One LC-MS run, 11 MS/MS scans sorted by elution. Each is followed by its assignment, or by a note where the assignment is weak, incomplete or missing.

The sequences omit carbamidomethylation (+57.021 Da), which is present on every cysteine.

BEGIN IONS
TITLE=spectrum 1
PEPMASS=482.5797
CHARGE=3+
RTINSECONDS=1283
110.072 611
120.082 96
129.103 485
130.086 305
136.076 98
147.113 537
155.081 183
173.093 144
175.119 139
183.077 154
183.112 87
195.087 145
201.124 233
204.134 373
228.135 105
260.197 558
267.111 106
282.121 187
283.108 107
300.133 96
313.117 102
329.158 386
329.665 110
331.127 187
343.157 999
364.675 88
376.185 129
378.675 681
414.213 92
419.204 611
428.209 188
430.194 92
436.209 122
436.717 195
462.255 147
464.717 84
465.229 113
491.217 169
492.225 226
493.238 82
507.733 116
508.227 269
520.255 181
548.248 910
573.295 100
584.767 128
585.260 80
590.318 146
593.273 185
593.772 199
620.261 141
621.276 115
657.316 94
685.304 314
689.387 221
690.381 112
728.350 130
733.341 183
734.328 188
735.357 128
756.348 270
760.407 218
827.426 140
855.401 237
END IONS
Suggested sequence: RFDEHAVQSDIK as its M+1 isotope - 99%
Assigned peaks: 343.16 = b5^2 | 548.25 = b4 | 378.68 = b6^2 | 110.07 = immonium H | 419.20 = b3 | 260.20 = y2 | 147.11 = y1 | 129.10 = y1-18 | 685.30 = b5 | 130.09 = y1-17 | 756.35 = b6 | 855.40 = b7 | 689.39 = y6 | 760.41 = y7 | 593.77 = b10^2 M+1 | 428.21 = b7^2 | 331.13 = QSD internal | 593.27 = b10^2 | 520.26 = a4 | 462.26 = y4 | 590.32 = y5 | 728.35 = a6 | 267.11 = EH internal | 228.14 = VQ internal | 313.12 = QSD-18 internal | 573.30 = y5-17 | 120.08 = immonium F | 430.19 = VQSD internal

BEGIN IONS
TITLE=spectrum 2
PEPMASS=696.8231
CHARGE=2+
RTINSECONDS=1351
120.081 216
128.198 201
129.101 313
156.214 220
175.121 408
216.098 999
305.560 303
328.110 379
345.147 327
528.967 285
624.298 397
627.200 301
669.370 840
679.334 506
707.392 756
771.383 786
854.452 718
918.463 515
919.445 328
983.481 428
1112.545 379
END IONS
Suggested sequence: TNEEFFSSM[Oxidation]KR as its M+1 isotope - 99%
Assigned peaks: 216.10 = b2 | 771.38 = y6 | 707.39 = y6-64 | 918.46 = y7 | 175.12 = y1 | 328.11 = b3-17 | 1112.55 = y9-64 | 345.15 = b3 | 120.08 = immonium F

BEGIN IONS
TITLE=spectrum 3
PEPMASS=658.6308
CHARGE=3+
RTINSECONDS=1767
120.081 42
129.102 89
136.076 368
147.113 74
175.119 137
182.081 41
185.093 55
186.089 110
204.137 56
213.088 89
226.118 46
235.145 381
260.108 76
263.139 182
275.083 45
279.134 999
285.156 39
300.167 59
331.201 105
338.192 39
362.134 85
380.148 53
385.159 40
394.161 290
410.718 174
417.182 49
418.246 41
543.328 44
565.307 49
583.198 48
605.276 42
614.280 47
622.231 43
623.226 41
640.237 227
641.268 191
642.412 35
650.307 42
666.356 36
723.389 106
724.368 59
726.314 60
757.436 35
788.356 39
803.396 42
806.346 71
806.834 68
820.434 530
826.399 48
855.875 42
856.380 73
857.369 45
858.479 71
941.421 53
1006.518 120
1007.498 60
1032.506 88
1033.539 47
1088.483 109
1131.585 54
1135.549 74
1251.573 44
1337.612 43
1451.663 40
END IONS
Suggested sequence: YVVCNSDEGEPGTFKDR as its M+1 isotope - 99%
Assigned peaks: 820.43 = y7 | 235.15 = a2 | 136.08 = immonium Y | 263.14 = b2 | 410.72 = y7^2 | 175.12 = y1 | 723.39 = y6 | 1135.55 = y10 | 856.38 = y15^2 M+1 | 806.35 = y14^2 | 726.31 = y13^2 | 565.31 = y4 | 1337.61 = y12 | 855.88 = y15^2 | 120.08 = immonium F | 803.40 = y7-17 | 418.25 = y3 | 1451.66 = y13 | 666.36 = y5

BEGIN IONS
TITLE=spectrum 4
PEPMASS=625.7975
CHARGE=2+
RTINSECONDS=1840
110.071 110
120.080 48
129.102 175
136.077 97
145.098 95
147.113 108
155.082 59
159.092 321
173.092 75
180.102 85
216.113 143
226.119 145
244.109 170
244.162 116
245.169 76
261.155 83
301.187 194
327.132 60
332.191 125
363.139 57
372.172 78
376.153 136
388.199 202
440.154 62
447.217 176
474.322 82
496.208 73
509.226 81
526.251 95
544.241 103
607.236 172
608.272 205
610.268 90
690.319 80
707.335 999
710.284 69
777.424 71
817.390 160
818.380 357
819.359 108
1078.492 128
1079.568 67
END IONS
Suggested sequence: ATGWQPYDANK - 99%
Assigned peaks: 707.34 = y6 | 818.38 = y7-17 | 159.09 = immonium W | 447.22 = y4 | 129.10 = y1-18 | 244.11 = GW internal | 817.39 = y7-18 | 226.12 = QP internal | 216.11 = GW-28 internal | 1078.49 = y9 | 332.19 = y3 | 147.11 = y1 | 544.24 = b5 | 136.08 = immonium Y | 145.10 = a2 | 261.16 = y2 | 690.32 = y6-17 | 173.09 = b2 | 155.08 = b2-18

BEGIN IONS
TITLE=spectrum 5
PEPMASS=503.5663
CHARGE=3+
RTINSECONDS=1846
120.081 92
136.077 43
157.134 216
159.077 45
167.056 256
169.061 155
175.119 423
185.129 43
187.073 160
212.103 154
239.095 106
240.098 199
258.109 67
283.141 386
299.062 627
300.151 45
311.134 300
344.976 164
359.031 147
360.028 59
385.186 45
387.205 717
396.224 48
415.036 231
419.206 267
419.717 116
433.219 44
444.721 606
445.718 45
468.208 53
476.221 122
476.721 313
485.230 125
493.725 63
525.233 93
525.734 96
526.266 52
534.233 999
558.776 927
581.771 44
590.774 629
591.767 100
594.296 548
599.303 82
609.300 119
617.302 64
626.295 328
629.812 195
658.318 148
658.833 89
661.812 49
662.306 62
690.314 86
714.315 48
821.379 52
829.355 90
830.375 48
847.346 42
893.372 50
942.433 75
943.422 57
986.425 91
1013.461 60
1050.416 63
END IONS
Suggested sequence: EGAAIDDFM[Oxidation]RPDR - 99%
Assigned peaks: 534.23 = y8^2 | 558.78 = y9-64^2 | 387.21 = y3 | 590.77 = y9^2 | 444.72 = y7-64^2 | 594.30 = y10-64^2 | 175.12 = y1 | 626.30 = y10^2 | 476.72 = y7^2 | 311.13 = b4-18 | 419.21 = y6^2 | 157.13 = AI-28 internal | 240.10 = b3-18 | 629.81 = y11-64^2 | 187.07 = b2 | 169.06 = b2-18 | 525.73 = y8-18^2 M+1 | 525.23 = y8-18^2 | 120.08 = immonium F | 690.31 = y12^2 | 258.11 = b3 | 468.21 = y7-17^2 | 661.81 = y11^2 | 159.08 = a2 | 581.77 = y9-18^2 | 185.13 = AI internal

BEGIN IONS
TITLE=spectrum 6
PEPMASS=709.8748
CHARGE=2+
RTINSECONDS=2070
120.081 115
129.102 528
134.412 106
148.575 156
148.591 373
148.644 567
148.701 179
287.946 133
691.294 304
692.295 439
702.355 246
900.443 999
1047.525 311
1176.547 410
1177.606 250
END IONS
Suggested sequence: KIEFPTPTEEAR as its M+1 isotope - 90%
Assigned peaks: 900.44 = y8 | 1176.55 = y10 | 1047.53 = y9 | 702.36 = y6 | 120.08 = immonium F

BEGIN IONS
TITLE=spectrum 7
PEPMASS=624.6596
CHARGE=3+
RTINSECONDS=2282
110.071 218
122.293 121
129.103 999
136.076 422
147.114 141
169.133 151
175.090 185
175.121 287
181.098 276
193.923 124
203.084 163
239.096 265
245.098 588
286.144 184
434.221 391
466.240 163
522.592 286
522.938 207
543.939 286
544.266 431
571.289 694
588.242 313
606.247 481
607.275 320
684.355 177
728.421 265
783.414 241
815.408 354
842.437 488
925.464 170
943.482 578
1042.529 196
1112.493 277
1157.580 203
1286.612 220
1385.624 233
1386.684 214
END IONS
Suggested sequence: LKPM[Oxidation]VEDVTGTLHQMR as its M+1 isotope - 98%
Assigned peaks: 571.29 = y4 | 943.48 = y8 | 842.44 = y7 | 434.22 = y3 | 815.41 = y14^2 | 175.12 = y1 | 783.41 = b14^2 | 1286.61 = y11 | 110.07 = immonium H | 1157.58 = y10 | 286.14 = y4^2 | 684.36 = y5 | 925.46 = y8-18

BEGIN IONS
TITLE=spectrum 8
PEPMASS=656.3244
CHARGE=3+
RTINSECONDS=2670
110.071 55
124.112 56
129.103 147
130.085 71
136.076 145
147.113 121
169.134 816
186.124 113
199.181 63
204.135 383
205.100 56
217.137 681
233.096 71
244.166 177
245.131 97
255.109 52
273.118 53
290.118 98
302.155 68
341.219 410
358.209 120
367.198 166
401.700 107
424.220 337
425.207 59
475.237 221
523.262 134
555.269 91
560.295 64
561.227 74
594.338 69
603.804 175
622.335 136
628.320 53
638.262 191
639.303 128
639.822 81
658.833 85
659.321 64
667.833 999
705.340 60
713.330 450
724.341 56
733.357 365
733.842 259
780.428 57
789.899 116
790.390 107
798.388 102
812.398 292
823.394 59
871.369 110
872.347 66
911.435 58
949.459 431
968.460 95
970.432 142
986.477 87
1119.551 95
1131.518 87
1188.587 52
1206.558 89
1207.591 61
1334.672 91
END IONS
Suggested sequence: M[Oxidation]SRLQ[Deamidated]GASGIHVGTMGYGK - 55% / M[Oxidation]SRLQGASGIHVGTMGYGK as its M+1 isotope - 35%
Deamidation and a 13C precursor both add about 1 Da.
Assigned peaks for the leading candidate: 667.83 = y14^2 | 713.33 = y7 | 949.46 = y9 | 204.14 = y2 | 424.22 = y4 | 812.40 = y8 | 475.24 = y9^2 | 603.80 = y12^2 | 367.20 = y3 | 129.10 = y1-18 | 136.08 = immonium Y | 523.26 = y10-17^2 | 147.11 = y1 | 186.12 = y2-18 | 290.12 = GTM internal | 1119.55 = y11 | 1334.67 = y14 | 555.27 = y5 | 658.83 = y14-18^2 | 233.10 = TM internal | 130.09 = y1-17 | 659.32 = y14-17^2 | 205.10 = TM-28 internal | 110.07 = immonium H | 273.12 = GASG internal | 1188.59 = y12-18

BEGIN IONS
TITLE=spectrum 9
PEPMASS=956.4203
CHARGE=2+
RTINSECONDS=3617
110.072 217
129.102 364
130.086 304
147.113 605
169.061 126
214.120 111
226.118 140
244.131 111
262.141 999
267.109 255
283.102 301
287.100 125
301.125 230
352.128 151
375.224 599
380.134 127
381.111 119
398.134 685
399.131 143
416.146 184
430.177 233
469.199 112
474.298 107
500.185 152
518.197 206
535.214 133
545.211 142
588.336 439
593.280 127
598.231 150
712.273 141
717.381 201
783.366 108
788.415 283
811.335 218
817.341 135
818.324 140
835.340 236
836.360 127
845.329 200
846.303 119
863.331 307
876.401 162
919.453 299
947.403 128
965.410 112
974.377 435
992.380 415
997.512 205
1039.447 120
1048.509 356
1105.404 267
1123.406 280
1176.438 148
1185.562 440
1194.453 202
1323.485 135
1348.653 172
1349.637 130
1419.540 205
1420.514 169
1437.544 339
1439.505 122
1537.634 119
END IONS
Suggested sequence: EGNDFYHEMAEGGVLDK as its M+1 isotope - 99%
Assigned peaks: 262.14 = y2 | 398.13 = b4-18 | 147.11 = y1 | 375.22 = y3 | 1185.56 = y11 | 588.34 = y6 | 974.38 = b8-18 | 992.38 = b8 | 129.10 = y1-18 | 1048.51 = y10 | 1437.54 = b13 | 863.33 = b7 | 130.09 = y1-17 | 283.10 = b3-18 | 919.45 = y9 | 788.42 = y8 | 1123.41 = b9 | 1105.40 = b9-18 | 267.11 = HE internal | 835.34 = a7 | 110.07 = immonium H | 1419.54 = b13-18 | 1194.45 = b10 | 717.38 = y7 | 845.33 = b7-18 | 416.15 = b4 | 1420.51 = b13-17 | 1176.44 = b10-18 | 1323.49 = b11 | 947.40 = prec-17^2 | 593.28 = y11^2 | 169.06 = b2-18 | 287.10 = GND internal | 846.30 = b7-17 | 214.12 = GGV internal | 244.13 = y2-18 | 474.30 = y4

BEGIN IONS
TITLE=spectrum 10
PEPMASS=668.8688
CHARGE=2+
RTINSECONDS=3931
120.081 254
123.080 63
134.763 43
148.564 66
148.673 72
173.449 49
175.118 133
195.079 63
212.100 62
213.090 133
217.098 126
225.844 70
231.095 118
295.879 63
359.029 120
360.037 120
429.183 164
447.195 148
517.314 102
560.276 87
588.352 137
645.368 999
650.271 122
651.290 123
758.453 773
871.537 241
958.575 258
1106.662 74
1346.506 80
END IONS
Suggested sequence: ETFSLIGASGVVR as its M+1 isotope - 99%
Assigned peaks: 645.37 = y7 | 758.45 = y8 | 958.58 = y10 | 120.08 = immonium F | 871.54 = y9 | 447.20 = b4-18 | 588.35 = y6 | 213.09 = b2-18 | 175.12 = y1 | 231.10 = b2 | 517.31 = y5 | 560.28 = b5-18

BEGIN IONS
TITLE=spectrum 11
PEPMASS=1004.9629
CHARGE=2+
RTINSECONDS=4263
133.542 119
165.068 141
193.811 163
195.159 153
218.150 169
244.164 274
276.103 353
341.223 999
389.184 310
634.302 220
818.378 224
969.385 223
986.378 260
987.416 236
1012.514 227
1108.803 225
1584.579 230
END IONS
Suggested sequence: M[Oxidation]QIEELEDELQATEDAK as its M+1 isotope - 90%
Assigned peaks: 276.10 = b2 | 389.18 = b3 | 987.42 = b8-17 | 634.30 = y6 | 218.15 = y2

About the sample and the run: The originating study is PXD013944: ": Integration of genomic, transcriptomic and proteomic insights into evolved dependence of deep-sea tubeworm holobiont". Proteins were subjected to digestion with trypsin. The peptides were measured on LTQ Orbitrap.